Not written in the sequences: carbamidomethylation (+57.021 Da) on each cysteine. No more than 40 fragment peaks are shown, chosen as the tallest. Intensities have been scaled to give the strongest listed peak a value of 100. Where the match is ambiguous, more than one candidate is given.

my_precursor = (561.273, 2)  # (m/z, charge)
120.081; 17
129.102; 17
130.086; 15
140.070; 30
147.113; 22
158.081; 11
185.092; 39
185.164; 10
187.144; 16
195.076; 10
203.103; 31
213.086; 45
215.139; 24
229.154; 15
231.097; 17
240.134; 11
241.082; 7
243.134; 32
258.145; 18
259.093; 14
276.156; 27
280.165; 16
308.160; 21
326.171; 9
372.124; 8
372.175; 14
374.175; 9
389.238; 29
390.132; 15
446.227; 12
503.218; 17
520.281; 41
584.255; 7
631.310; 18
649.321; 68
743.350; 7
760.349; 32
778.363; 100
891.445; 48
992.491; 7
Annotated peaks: y(1) = 147.113 | y(2) = 276.156 | y(3) = 389.238 | y(4) = 520.281 | y(5) = 649.321 | y(6) = 778.363 | y(7) = 891.445 | y(7) 2+ = 446.227 | y(8) = 992.491 | b(2) = 231.097 | y(1)-H2O = 129.102 | y(1)-NH3 = 130.086 | y(2)-H2O = 258.145 | y(5)-H2O = 631.310 | y(6)-H2O = 760.349 | b(2)-H2O = 213.086 | b(3)-H2O = 326.171 | b(5)-H2O = 584.255 | a(2) = 203.103 | internal TL-CO = 187.144 | internal TL = 215.139 | internal EE-H2O = 241.082 | internal LE = 243.134 | internal EE = 259.093 | internal EEM-H2O = 372.124 | internal LEE = 372.175 | internal EML = 374.175 | internal EEM = 390.132 | internal LEEM = 503.218
Call: ETLEEMLEK (near certain, 99%)
Modified residues: none | Monoisotopic mass: 1120.5322 Da | Matched intensity: 79% | Bonds covered: 8 of 8 | Peptide ends: one end was not made by the enzyme | Order not shown by the fragments: none

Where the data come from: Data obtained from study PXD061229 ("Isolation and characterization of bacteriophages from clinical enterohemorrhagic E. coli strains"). Eight temperate bacteriophages isolated from clinical enterohemorrhagic E. coli isolates were characterized by genome sequencing, electron microscopy and receptor identification. Proteomics of CsCl-purified phage particles confirmed which predicted phage proteins are present in the virions. Each run is one purified phage. Conditions of this sample: organism: Escherichia phage; strain: phi346; material: CsCl-purified phage particles; shiga toxin gene: stx2a present. Proteolysis: trypsin. Acquired on Orbitrap Fusion Lumos with HCD.